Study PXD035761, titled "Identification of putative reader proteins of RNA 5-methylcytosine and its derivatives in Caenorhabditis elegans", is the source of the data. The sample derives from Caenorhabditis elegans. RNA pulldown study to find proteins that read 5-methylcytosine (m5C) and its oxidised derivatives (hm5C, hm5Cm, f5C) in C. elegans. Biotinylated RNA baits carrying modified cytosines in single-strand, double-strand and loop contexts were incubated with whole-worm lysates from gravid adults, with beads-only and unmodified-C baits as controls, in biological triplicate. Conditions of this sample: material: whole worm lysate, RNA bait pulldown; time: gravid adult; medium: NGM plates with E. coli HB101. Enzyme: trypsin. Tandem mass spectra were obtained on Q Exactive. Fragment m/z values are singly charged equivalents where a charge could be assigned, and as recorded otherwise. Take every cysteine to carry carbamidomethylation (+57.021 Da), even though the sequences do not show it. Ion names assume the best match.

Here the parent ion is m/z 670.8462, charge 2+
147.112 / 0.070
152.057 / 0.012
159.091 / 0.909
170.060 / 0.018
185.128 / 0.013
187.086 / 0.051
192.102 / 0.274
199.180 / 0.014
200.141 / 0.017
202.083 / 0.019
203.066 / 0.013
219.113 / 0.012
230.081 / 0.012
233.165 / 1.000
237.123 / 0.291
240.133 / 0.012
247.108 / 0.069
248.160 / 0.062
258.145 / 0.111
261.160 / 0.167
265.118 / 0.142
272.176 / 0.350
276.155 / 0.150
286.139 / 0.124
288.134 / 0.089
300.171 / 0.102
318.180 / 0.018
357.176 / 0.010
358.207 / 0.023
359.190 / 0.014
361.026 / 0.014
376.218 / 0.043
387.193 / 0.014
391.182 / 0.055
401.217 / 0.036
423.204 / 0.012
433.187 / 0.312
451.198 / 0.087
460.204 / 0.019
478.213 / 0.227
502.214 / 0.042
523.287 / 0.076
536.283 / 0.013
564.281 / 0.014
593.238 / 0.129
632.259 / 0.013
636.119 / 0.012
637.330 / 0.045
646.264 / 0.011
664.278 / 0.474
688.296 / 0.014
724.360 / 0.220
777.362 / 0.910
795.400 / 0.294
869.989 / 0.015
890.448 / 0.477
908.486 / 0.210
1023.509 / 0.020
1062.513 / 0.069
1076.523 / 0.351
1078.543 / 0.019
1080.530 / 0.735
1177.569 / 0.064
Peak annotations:
147.112 y1
233.165 a2
248.160 y2
261.160 b2
286.139 int IGD
300.171 b3-H2O
318.180 b3
357.176 int GDLA
358.207 y3-H2O
359.190 y3-NH3
376.218 y3
523.287 y4
637.330 y5
724.360 y6
795.400 y7
908.486 y8
1023.509 y9
1062.513 y10-H2O
1080.530 y10
Top hit: FIGDLASNFQTK
Estimated probability: 0.99
Mods: none
Chemical formula: C61H93N15O19
Calculated mass: 1339.6772 Da
Precursor error: +0.5 ppm
Intensity explained: 36%
Bond coverage: 10 of 11
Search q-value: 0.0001
Protein: Mediator of RNA polymerase II transcription subunit 10 (mdt-10, P45966)
Residues: 60-71
Order not fixed by the main ion series: F1-I2